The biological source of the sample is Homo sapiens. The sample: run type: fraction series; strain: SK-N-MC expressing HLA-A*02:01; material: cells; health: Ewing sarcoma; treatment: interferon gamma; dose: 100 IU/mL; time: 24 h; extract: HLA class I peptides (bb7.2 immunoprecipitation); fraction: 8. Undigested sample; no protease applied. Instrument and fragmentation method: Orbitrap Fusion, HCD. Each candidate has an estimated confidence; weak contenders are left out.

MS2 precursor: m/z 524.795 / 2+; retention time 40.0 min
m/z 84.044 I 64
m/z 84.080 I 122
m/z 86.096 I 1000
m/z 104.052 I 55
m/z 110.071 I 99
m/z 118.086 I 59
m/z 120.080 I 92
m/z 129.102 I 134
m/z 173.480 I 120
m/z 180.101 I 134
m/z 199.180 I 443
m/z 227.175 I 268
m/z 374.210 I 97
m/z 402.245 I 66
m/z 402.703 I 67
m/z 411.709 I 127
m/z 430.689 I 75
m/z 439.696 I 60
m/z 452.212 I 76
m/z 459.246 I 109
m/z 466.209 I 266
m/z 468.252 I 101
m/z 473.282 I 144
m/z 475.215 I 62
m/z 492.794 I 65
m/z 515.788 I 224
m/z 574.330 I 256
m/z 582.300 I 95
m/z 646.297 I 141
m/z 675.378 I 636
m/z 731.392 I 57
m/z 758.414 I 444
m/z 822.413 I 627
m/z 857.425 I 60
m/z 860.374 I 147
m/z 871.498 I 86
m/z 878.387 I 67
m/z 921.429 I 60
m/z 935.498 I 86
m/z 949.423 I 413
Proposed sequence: ILM[Oxidation]TTARNL
Confidence in the match: 0.99
Other contenders: none close
Modifications: oxidation on M3
Molecular formula: C44H81N13O14S
Calculated monoisotopic mass: 1047.5747 Da
Matched intensity: 67%
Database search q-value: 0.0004
Taxon: Homo sapiens
Stretches of unproven order: R7-N8
Fragment ions: y3 = 402.245; y4 = 473.282; y5 = 574.330; y6 = 675.378; y7 = 822.413; y7 2+ = 411.709; y8 = 935.498; y8 2+ = 468.252; b2 = 227.175; b3 = 374.210; b8 2+ = 459.246; y7-CH4SO = 758.414; y7-H2O 2+ = 402.703; y8-CH4SO = 871.498; a2 = 199.180; precursor-CH4SO 2+ = 492.794; precursor-H2O 2+ = 515.788; imm. L/I = 86.096; imm. M = 104.052